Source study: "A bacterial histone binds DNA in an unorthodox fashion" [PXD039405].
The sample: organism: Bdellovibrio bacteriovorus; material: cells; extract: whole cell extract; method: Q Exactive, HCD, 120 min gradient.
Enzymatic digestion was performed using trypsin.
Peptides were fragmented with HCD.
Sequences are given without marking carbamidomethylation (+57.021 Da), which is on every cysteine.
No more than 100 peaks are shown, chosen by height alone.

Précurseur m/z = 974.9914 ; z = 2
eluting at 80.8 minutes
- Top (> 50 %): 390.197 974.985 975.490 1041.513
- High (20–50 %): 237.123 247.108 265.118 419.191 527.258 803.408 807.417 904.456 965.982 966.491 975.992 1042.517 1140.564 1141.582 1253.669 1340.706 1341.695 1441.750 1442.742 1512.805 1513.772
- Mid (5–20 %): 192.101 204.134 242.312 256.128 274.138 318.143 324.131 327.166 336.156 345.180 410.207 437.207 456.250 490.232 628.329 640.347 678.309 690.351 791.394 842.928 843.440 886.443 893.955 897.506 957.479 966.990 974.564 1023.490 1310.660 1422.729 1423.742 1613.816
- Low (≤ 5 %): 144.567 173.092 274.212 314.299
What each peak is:
m/z 204.134: y2
m/z 390.197: y4
m/z 527.258: y5
m/z 640.347: y6
m/z 803.408: y7
m/z 904.456: y8
m/z 1041.513: y9
m/z 1253.669: y11
m/z 1340.706: y12
m/z 1441.750: y13
m/z 1512.805: y14
m/z 1613.816: y15
m/z 807.417: y15++
m/z 842.928: y16++
m/z 265.118: b2
m/z 336.156: b3
m/z 437.207: b4
m/z 1422.729: b13
m/z 886.443: y8-H2O
m/z 1023.490: y9-H2O
m/z 247.108: b2-H2O
m/z 318.143: b3-H2O
m/z 419.191: b4-H2O
m/z 490.232: b5-H2O
m/z 678.309: b7-H2O
m/z 791.394: b8-H2O
m/z 237.123: a2
m/z 965.982: prec-H2O++
m/z 966.491: prec-NH3++
m/z 173.092: internal TA
m/z 256.128: internal TAT-H2O
m/z 274.138: internal TAT
m/z 324.131: internal HGE
m/z 345.180: internal TATA
m/z 966.990: prec-NH3++ isotope
m/z 1042.517: y9 isotope
m/z 1423.742: b13 isotope
m/z 1442.742: y13 isotope
Interpretation: YTATATSLVHTYLHGEGK
Confidence: high
Not ruled out: none found
Modified residues: none
Molecular formula: C87H133N23O28
Calculated monoisotopic mass: 1947.9690 Da
Bonds covered: 13 of 17
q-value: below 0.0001
Source protein: Elongation factor Ts (tsf, P61331)
Observed mass: 1947.968 Da